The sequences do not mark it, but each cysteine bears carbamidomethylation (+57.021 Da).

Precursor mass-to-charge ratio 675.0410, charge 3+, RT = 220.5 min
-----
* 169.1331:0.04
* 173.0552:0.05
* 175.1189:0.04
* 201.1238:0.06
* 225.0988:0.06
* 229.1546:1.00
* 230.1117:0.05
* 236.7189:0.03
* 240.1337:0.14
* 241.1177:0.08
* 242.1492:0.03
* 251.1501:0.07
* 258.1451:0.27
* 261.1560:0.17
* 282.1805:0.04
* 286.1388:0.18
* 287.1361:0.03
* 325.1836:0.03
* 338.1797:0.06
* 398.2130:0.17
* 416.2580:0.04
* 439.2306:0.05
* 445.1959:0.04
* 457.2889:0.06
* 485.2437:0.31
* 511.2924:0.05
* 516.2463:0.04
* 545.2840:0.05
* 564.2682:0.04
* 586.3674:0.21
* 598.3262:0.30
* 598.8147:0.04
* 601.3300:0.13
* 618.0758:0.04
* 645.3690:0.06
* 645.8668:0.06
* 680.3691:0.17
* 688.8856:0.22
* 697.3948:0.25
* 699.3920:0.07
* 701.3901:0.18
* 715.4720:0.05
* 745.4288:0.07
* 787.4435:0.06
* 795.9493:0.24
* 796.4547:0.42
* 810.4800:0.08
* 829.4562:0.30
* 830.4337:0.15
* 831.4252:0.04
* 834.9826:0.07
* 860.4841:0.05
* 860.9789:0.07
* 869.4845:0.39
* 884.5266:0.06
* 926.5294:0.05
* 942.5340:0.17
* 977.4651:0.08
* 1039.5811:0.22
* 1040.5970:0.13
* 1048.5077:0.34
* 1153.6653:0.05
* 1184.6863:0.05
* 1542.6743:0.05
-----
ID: N(deam)GLFTLSHITQLVLSHNK
Match confidence: high
PTMs: deamidation on N1
Elemental formula: C91H147N25O27
Intensity explained: 52%
Bond coverage: 13 of 17
Protein: Ras suppressor protein 1 (RSU1, Q15404)
Location: 34-51
Neutral mass: 2022.101 Da
Stretches of unproven order: N1-G2, H8-I9, T10-Q11, N17-K18
Peak identities:
-----
* 169.1331:0.04 <n/a>
* 173.0552:0.05 <b2+>
* 175.1189:0.04 <n/a>
* 201.1238:0.06 <internal LS>
* 225.0988:0.06 <internal SH>
* 229.1546:1.00 <n/a>
* 230.1117:0.05 <internal TQ>
* 236.7189:0.03 <n/a>
* 240.1337:0.14 <n/a>
* 241.1177:0.08 <n/a>
* 242.1492:0.03 <internal QL>
* 251.1501:0.07 <internal HI>
* 258.1451:0.27 <a3+>
* 261.1560:0.17 <y2+>
* 282.1805:0.04 <n/a>
* 286.1388:0.18 <b3+>
* 287.1361:0.03 <n/a>
* 325.1836:0.03 <n/a>
* 338.1797:0.06 <internal LSH>
* 398.2130:0.17 <y3+>
* 416.2580:0.04 <n/a>
* 439.2306:0.05 <internal TLSH>
* 445.1959:0.04 <n/a>
* 457.2889:0.06 <n/a>
* 485.2437:0.31 <y4+>
* 511.2924:0.05 <y9-H2O++>
* 516.2463:0.04 <b5-H2O+>
* 545.2840:0.05 <n/a>
* 564.2682:0.04 <n/a>
* 586.3674:0.21 <n/a>
* 598.3262:0.30 <y5+>
* 598.8147:0.04 <n/a>
* 601.3300:0.13 <n/a>
* 618.0758:0.04 <n/a>
* 645.3690:0.06 <y11++>
* 645.8668:0.06 <y11++ isotope>
* 680.3691:0.17 <y6-NH3+>
* 688.8856:0.22 <y12++>
* 697.3948:0.25 <y6+>
* 699.3920:0.07 <n/a>
* 701.3901:0.18 <n/a>
* 715.4720:0.05 <n/a>
* 745.4288:0.07 <y13++>
* 787.4435:0.06 <y14-NH3++>
* 795.9493:0.24 <y14++>
* 796.4547:0.42 <y14++ isotope>
* 810.4800:0.08 <y7+>
* 829.4562:0.30 <n/a>
* 830.4337:0.15 <n/a>
* 831.4252:0.04 <n/a>
* 834.9826:0.07 <n/a>
* 860.4841:0.05 <y15-H2O++>
* 860.9789:0.07 <y15-NH3++>
* 869.4845:0.39 <y15++>
* 884.5266:0.06 <n/a>
* 926.5294:0.05 <n/a>
* 942.5340:0.17 <n/a>
* 977.4651:0.08 <n/a>
* 1039.5811:0.22 <y9+>
* 1040.5970:0.13 <n/a>
* 1048.5077:0.34 <n/a>
* 1153.6653:0.05 <n/a>
* 1184.6863:0.05 <n/a>
* 1542.6743:0.05 <n/a>
-----

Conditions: The material is from Homo sapiens. Recorded for this sample: material: peripheral blood mononuclear cell nuclear extract; treatment: none (nuclear proteome); extract: nuclear extract, FASP digest; method: label-free, SAX fractionation; fraction: SAX pH 4. Fragmentation method: HCD.